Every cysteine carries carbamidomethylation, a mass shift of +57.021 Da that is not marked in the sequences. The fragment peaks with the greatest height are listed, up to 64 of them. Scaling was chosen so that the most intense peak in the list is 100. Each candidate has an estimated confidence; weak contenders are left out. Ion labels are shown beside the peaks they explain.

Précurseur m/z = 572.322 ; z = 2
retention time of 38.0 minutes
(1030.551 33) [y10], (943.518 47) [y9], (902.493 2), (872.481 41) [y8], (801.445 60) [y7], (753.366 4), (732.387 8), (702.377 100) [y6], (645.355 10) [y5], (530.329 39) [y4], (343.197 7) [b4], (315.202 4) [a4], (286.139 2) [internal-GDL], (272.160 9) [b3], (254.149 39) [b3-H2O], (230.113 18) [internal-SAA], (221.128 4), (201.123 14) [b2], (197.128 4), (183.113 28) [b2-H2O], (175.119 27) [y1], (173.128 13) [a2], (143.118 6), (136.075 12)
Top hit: LSAAVGDLIER
Chance of being right: 99%
Modifications: none | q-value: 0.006 | Cleavage: one end was not made by the enzyme

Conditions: The digest was prepared with trypsin. Note that the instrument was Q Exactive HF.